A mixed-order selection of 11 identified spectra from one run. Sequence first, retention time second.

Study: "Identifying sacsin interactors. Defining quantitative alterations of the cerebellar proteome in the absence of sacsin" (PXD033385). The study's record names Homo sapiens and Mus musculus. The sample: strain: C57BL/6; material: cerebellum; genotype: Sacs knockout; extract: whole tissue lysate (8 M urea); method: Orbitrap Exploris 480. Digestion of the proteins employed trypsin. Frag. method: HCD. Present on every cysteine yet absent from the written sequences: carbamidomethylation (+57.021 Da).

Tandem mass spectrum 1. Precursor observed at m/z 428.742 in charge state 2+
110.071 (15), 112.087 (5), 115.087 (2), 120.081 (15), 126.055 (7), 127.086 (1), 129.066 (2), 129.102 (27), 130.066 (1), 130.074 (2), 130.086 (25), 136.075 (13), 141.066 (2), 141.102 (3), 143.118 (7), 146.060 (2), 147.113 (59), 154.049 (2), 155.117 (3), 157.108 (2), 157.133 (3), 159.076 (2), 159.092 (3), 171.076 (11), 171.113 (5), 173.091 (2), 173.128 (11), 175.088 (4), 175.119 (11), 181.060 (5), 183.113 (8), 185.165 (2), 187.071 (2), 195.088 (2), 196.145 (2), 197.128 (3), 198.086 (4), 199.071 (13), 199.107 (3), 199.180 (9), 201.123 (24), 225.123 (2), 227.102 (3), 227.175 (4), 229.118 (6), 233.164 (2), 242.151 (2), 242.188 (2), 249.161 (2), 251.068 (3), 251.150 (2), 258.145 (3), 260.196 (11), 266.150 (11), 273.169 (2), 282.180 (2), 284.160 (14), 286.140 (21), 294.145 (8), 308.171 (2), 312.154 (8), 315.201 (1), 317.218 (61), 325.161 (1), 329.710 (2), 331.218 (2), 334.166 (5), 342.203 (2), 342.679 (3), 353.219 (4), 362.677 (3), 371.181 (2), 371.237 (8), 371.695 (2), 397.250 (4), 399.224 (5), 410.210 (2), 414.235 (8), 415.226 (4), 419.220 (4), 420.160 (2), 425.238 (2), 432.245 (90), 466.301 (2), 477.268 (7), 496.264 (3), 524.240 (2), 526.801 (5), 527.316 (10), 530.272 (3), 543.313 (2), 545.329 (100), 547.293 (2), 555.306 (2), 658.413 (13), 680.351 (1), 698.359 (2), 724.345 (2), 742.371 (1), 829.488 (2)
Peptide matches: {"[Gln->pyro-Glu]-QSLEVVAK": "strong"}
Matched peaks:
147.113,y(1)+
317.218,y(3)+
545.329,y(5)+
273.169,y(5)++
658.413,y(6)+
329.710,y(6)++
199.071,b(2)+
312.154,b(3)+
129.102,y(1)-H2O+
130.086,y(1)-NH3+
201.123,y(2)-NH3+
527.316,y(5)-H2O+
181.060,b(2)-H2O+
294.145,b(3)-H2O+
171.076,a(2)+
284.160,a(3)+
143.118,VA-CO internal
171.113,VA internal
229.118,EV internal
342.203,LEV internal
399.224,EVVA internal
Recorded at 46.3 min

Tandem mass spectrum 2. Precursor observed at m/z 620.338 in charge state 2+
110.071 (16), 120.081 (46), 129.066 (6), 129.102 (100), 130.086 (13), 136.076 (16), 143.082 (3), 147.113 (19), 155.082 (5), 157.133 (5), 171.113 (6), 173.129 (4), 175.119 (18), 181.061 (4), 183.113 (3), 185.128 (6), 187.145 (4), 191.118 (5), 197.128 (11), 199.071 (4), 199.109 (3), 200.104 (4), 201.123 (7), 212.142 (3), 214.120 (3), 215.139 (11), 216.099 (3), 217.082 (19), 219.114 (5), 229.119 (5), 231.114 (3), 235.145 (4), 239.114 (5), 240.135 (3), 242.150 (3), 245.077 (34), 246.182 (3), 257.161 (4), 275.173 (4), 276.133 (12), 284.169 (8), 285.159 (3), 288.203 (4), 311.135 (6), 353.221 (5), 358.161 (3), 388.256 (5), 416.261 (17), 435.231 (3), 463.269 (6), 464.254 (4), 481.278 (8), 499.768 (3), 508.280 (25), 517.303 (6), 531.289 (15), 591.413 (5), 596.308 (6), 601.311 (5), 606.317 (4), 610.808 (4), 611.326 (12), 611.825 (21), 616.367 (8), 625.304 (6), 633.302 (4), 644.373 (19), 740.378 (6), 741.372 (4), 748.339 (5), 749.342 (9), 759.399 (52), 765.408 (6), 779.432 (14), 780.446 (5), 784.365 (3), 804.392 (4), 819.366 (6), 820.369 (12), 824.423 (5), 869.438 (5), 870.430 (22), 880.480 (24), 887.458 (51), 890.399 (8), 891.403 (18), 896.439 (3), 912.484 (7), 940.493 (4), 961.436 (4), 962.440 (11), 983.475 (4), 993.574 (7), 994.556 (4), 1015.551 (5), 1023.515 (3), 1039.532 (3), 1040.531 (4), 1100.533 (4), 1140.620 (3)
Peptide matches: {"[Gln->pyro-Glu]-QIKQDLDQLR": "very strong"}
Matched peaks:
175.119,y(1)+
288.203,y(2)+
416.261,y(3)+
531.289,y(4)+
644.373,y(5)+
759.399,y(6)+
887.458,y(7)+
1015.551,y(8)+
508.280,y(8)++
353.221,b(3)+
481.278,b(4)+
596.308,b(5)+
824.423,b(7)+
870.430,y(7)-NH3+
435.231,y(7)-H2O++
499.768,y(8)-NH3++
463.269,b(4)-H2O+
464.254,b(4)-NH3+
197.128,a(2)+
611.825,p-NH3++
Recorded at 41.6 min

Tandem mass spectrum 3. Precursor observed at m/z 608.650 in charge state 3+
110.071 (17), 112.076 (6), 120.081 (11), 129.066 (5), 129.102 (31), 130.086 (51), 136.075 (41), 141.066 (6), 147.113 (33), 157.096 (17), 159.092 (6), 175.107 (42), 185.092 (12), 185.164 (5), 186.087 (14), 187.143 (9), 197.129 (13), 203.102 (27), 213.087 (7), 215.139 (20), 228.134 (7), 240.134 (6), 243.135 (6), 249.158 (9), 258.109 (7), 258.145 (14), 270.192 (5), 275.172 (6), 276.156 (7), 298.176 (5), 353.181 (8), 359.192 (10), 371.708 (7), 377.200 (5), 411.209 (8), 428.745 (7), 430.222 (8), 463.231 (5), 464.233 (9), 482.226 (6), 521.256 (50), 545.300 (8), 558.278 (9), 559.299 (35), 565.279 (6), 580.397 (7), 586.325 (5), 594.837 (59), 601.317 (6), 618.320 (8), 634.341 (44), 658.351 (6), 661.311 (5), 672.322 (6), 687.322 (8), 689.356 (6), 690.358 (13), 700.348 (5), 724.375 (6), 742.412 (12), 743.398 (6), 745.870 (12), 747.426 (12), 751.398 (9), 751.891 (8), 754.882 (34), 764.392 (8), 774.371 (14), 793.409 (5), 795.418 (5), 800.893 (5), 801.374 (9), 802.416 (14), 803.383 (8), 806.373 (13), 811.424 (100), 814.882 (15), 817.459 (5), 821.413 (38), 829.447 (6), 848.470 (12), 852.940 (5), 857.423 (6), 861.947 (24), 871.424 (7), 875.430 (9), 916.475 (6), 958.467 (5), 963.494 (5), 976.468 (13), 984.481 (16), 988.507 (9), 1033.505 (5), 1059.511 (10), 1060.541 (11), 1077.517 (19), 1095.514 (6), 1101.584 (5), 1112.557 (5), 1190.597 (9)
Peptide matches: {"TTLERYPDTLLGSTEK": "very strong"}
Matched peaks:
147.113,y(1)+
276.156,y(2)+
377.200,y(3)+
464.233,y(4)+
521.256,y(5)+
634.341,y(6)+
747.426,y(7)+
848.470,y(8)+
963.494,y(9)+
1060.541,y(10)+
690.358,y(12)++
754.882,y(13)++
811.424,y(14)++
861.947,y(15)++
203.102,b(2)+
764.392,b(6)+
976.468,b(8)+
1077.517,b(9)+
1190.597,b(10)+
724.375,b(13)++
129.102,y(1)-H2O+
130.086,y(1)-NH3+
258.145,y(2)-H2O+
359.192,y(3)-H2O+
745.870,y(13)-H2O++
802.416,y(14)-H2O++
852.940,y(15)-H2O++
185.092,b(2)-H2O+
298.176,b(3)-H2O+
958.467,b(8)-H2O+
1059.511,b(9)-H2O+
175.107,a(2)+
187.143,TL-CO internal
197.129,TL-H2O internal
213.087,PD internal
215.139,TL internal
243.135,LE internal
136.075,imm. Y
Recorded at 42.6 min

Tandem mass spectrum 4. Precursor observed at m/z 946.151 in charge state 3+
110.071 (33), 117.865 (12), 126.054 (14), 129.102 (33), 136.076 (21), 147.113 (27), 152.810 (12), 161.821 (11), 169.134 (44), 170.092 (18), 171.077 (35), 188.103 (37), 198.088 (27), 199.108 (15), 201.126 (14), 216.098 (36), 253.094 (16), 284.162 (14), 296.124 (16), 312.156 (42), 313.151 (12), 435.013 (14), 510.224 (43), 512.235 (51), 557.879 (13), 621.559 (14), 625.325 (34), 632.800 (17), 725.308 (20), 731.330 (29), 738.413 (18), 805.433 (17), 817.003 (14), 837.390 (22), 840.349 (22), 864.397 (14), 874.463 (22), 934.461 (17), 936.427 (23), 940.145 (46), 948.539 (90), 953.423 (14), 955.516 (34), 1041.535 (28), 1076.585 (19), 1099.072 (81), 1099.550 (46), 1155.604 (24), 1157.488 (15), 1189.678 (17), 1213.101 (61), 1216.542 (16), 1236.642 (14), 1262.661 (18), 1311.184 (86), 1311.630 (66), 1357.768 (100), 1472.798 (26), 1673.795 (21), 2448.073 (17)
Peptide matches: {"QSPVDIDTATAQHDPALQPLLISYDK": "very strong"}
Matched peaks:
147.113,y(1)+
512.235,y(4)+
625.325,y(5)+
738.413,y(6)+
948.539,y(8)+
1076.585,y(9)+
1189.678,y(10)+
1357.768,y(12)+
1472.798,y(13)+
805.433,y(14)++
955.516,y(17)++
1041.535,y(19)++
1099.072,y(20)++
1155.604,y(21)++
1213.101,y(22)++
1262.661,y(23)++
1311.184,y(24)++
216.098,b(2)+
313.151,b(3)+
129.102,y(1)-H2O+
198.088,b(2)-H2O+
296.124,b(3)-NH3+
510.224,b(5)-NH3+
731.330,b(14)-H2O++
936.427,b(18)-NH3++
188.103,a(2)+
940.145,p-H2O+++
201.126,IS internal
253.094,HD internal
284.162,SPV internal
312.156,PVD internal
110.071,imm. H
136.076,imm. Y
Recorded at 62.7 min

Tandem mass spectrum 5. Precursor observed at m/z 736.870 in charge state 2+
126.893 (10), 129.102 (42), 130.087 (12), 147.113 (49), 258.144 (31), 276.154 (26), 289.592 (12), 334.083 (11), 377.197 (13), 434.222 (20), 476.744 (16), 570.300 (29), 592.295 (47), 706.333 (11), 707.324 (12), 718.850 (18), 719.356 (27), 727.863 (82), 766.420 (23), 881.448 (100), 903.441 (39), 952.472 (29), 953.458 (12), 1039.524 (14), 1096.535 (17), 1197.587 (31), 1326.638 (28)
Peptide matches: {"GGARVEPVDASGTEK": "very strong"}
Matched peaks:
147.113,y(1)+
276.154,y(2)+
377.197,y(3)+
434.222,y(4)+
592.295,y(6)+
707.324,y(7)+
903.441,y(9)+
570.300,b(6)+
766.420,b(8)+
881.448,b(9)+
952.472,b(10)+
476.744,b(10)++
1039.524,b(11)+
1096.535,b(12)+
1197.587,b(13)+
1326.638,b(14)+
129.102,y(1)-H2O+
130.087,y(1)-NH3+
258.144,y(2)-H2O+
727.863,p-H2O++
Recorded at 14.1 min

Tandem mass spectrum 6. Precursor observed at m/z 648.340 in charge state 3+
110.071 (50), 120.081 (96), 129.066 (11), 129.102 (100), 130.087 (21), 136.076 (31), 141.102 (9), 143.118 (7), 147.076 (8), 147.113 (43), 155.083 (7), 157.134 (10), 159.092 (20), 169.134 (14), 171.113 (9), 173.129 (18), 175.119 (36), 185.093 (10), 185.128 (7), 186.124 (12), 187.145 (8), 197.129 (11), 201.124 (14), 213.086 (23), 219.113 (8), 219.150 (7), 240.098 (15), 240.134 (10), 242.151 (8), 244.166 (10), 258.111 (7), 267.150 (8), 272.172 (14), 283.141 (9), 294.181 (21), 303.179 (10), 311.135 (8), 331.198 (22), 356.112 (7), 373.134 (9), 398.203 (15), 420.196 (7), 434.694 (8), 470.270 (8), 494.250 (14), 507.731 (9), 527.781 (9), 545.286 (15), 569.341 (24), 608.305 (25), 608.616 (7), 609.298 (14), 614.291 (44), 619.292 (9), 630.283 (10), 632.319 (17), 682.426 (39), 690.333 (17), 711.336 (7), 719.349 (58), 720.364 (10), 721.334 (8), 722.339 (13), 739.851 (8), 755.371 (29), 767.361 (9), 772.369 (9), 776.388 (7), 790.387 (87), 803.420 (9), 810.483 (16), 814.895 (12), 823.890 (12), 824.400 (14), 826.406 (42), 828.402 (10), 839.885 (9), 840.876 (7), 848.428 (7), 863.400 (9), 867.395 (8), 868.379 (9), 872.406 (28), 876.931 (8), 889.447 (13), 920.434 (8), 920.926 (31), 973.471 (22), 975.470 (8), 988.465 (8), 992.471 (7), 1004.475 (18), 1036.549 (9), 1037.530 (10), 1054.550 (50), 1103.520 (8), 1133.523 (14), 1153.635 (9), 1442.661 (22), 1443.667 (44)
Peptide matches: {"ERLGLIQEDVASSCIPR": "very strong"}
Matched peaks:
175.119,y(1)+
272.172,y(2)+
545.286,y(4)+
632.319,y(5)+
719.349,y(6)+
790.387,y(7)+
889.447,y(8)+
1004.475,y(9)+
1133.523,y(10)+
569.341,b(5)+
682.426,b(6)+
810.483,b(7)+
470.270,b(8)++
1054.550,b(9)+
527.781,b(9)++
772.369,y(7)-H2O+
1036.549,b(9)-H2O+
1037.530,b(9)-NH3+
373.134,QED internal
Recorded at 48.1 min

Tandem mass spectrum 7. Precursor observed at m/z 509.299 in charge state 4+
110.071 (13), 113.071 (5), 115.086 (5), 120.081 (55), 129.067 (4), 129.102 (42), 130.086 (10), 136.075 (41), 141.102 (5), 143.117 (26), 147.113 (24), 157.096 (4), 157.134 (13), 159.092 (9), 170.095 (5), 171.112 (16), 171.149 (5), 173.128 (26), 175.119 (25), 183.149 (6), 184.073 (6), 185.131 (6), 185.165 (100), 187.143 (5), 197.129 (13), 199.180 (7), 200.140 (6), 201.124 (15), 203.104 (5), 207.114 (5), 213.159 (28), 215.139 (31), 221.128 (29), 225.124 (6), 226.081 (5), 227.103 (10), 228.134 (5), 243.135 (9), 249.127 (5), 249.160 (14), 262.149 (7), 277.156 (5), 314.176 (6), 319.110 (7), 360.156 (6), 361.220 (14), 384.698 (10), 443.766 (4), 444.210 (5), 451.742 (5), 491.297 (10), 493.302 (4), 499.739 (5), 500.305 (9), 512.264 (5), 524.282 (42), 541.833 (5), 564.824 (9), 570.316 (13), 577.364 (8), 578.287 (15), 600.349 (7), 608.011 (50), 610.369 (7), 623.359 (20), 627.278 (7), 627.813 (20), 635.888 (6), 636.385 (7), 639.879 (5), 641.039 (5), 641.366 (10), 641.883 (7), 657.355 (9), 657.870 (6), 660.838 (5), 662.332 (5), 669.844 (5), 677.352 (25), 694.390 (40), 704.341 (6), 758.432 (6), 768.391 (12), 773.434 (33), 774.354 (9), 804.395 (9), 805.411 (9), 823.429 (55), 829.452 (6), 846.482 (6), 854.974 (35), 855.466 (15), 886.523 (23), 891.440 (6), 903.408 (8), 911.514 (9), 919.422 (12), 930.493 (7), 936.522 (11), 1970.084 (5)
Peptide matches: {"LVLYDRPLKIEAVYVSR": "very strong"}
Matched peaks:
175.119,y(1)+
262.149,y(2)+
361.220,y(3)+
524.282,y(4)+
694.390,y(6)+
823.429,y(7)+
936.522,y(8)+
773.434,y(13)++
854.974,y(14)++
570.316,y(14)+++
911.514,y(15)++
608.011,y(15)+++
641.039,y(16)+++
213.159,b(2)+
805.411,y(7)-H2O+
185.165,a(2)+
143.117,AV-CO internal
171.112,AV internal
215.139,IE-CO internal
225.124,IE-H2O internal
243.135,IE internal
249.160,LY-CO internal
277.156,LY internal
136.075,imm. Y
Recorded at 53.3 min

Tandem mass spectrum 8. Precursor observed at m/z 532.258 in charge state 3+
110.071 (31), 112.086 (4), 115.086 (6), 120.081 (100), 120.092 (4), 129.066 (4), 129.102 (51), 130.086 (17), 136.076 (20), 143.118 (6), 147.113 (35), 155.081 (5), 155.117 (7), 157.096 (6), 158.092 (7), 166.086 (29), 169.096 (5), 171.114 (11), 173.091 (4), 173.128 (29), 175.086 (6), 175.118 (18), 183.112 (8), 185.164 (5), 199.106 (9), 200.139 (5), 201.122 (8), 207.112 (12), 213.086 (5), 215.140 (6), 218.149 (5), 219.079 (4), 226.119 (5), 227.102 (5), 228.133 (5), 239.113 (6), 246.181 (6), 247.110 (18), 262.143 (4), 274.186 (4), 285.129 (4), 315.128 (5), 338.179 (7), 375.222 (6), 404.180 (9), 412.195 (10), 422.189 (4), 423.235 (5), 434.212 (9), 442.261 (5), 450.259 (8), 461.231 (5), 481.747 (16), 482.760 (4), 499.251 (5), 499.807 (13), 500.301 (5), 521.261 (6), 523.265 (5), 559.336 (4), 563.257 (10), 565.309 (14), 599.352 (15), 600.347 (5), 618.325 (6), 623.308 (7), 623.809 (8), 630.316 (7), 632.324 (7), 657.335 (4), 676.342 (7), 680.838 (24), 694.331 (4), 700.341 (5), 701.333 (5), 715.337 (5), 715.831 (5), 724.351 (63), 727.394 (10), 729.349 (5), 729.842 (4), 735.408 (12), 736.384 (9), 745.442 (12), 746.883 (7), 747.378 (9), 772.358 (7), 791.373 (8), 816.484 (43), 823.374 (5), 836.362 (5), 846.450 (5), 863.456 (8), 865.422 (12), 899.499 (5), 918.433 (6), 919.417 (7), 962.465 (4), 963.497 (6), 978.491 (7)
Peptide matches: {"FSNLRADDIEQMR": "very strong"}
Matched peaks:
175.118,y(1)+
434.212,y(3)+
563.257,y(4)+
676.342,y(5)+
791.373,y(6)+
623.809,y(10)++
680.838,y(11)++
724.351,y(12)++
618.325,b(5)+
919.417,b(8)+
158.092,y(1)-NH3+
715.337,y(12)-H2O++
715.831,y(12)-NH3++
207.112,a(2)+
112.086,imm. R-NH3
120.081,imm. F
Likely interfering peptide: HFHVPDQGINIYR (3+, m/z 532.61): y(2)+ 338.179, b(3)+ 422.189, b(4)+ 521.261, y(4)+ 565.309, y(6)+ 735.408, y(8)+ 978.491
Recorded at 37.6 min

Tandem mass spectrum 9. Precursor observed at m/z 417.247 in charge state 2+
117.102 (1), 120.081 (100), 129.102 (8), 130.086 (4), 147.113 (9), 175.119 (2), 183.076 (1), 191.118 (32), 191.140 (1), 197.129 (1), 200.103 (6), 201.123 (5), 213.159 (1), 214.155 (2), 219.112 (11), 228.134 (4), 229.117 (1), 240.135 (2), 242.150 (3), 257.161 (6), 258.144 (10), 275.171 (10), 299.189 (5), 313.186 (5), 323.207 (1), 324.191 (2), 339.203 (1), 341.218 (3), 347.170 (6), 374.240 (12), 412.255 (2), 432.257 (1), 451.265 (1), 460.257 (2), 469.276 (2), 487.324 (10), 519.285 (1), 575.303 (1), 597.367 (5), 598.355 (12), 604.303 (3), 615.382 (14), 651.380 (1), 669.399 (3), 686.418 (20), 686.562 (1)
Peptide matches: {"FAQIVQK": "very strong"}
Matched peaks:
147.113,y(1)+
275.171,y(2)+
374.240,y(3)+
487.324,y(4)+
615.382,y(5)+
686.418,y(6)+
219.112,b(2)+
347.170,b(3)+
460.257,b(4)+
129.102,y(1)-H2O+
130.086,y(1)-NH3+
257.161,y(2)-H2O+
258.144,y(2)-NH3+
598.355,y(5)-NH3+
191.118,a(2)+
432.257,a(4)+
200.103,AQ internal
213.159,IV internal
214.155,QI-CO internal
228.134,VQ internal
242.150,QI internal
313.186,AQI internal
341.218,QIV internal
412.255,AQIV internal
469.276,QIVQ internal
120.081,imm. F
Recorded at 21.7 min

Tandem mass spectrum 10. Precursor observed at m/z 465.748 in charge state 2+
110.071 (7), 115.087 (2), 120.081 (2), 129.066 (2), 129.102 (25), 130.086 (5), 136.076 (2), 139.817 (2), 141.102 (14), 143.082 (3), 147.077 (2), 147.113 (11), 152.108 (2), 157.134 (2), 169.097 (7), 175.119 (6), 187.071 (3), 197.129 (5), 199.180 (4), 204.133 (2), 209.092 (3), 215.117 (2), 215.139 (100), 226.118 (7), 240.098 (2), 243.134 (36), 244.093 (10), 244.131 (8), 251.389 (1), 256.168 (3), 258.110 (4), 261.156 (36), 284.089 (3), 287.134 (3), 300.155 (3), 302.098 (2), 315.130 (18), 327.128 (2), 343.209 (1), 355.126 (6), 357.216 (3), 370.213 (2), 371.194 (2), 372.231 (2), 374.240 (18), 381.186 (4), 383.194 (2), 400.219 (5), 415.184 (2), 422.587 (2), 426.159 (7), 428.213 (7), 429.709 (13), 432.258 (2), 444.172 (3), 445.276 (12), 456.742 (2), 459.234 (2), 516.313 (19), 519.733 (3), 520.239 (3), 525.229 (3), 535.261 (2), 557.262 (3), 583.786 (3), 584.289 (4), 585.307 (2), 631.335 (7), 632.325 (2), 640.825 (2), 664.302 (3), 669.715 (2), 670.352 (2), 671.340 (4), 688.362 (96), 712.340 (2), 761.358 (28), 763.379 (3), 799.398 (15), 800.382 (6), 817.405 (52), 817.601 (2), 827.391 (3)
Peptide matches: {"LEGDAALNK": "very strong"}
Matched peaks:
147.113,y(1)+
261.156,y(2)+
374.240,y(3)+
445.276,y(4)+
516.313,y(5)+
631.335,y(6)+
688.362,y(7)+
817.405,y(8)+
243.134,b(2)+
300.155,b(3)+
415.184,b(4)+
129.102,y(1)-H2O+
130.086,y(1)-NH3+
244.131,y(2)-NH3+
357.216,y(3)-NH3+
671.340,y(7)-NH3+
799.398,y(8)-H2O+
800.382,y(8)-NH3+
215.139,a(2)+
456.742,p-H2O++
115.087,AA-CO internal
143.082,AA internal
187.071,EG internal
244.093,GDA internal
256.168,AAL internal
258.110,DAA internal
284.089,EGD-H2O internal
302.098,EGD internal
315.130,GDAA internal
371.194,DAAL internal
Recorded at 16.6 min

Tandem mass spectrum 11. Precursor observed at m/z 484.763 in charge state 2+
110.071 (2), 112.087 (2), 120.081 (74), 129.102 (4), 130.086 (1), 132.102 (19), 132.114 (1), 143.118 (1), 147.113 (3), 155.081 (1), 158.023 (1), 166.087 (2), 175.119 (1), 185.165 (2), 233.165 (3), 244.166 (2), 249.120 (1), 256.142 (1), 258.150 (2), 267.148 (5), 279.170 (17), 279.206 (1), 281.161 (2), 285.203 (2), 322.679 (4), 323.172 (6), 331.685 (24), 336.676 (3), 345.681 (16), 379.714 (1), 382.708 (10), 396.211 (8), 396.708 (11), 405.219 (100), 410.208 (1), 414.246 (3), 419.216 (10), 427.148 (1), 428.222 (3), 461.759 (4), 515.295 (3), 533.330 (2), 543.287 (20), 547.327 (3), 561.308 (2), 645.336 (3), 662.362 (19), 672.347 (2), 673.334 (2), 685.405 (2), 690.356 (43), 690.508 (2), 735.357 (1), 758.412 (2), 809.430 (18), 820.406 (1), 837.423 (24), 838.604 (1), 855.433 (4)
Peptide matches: {"RKEEFFI": "very strong"}
Matched peaks:
132.102,y(1)+
279.170,y(2)+
285.203,b(2)+
414.246,b(3)+
543.287,b(4)+
690.356,b(5)+
345.681,b(5)++
837.423,b(6)+
419.216,b(6)++
672.347,b(5)-H2O+
673.334,b(5)-NH3+
336.676,b(5)-H2O++
410.208,b(6)-H2O++
515.295,a(4)+
662.362,a(5)+
809.430,a(6)+
112.087,imm. R-NH3
120.081,imm. F
Recorded at 37.7 min